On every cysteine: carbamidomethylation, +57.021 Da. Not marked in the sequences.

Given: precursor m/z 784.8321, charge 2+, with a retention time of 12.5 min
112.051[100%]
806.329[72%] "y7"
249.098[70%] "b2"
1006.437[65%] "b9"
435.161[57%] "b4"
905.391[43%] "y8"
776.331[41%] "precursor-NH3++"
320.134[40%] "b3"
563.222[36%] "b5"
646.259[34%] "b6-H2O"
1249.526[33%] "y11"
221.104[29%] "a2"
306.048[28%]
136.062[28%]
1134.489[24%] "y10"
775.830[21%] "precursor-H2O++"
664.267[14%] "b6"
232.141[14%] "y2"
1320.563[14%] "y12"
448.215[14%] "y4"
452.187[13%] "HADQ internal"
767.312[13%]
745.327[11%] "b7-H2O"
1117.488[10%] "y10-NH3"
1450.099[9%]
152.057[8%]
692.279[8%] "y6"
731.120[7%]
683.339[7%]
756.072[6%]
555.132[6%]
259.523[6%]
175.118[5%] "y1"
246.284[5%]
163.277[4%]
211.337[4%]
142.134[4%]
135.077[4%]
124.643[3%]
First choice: [-17.0265]-QHADQTVNEDSEGR - firm
Formula: C61H93N21O28 | Theoretical neutral mass: 1567.6499 Da | Mass error: -0.2 ppm | Share of listed intensity explained: 73% | From protein: Bile acid receptor (NR1H4, Q96RI1) | Residues: 228-241

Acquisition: The sample was taken from Homo sapiens. The sample: run type: fraction series; strain: Hep3B; material: cells; health: hepatocellular carcinoma; method: Q Exactive, data-dependent LC-MS/MS; fraction: fraction 2. The spectra were recorded with HCD fragmentation.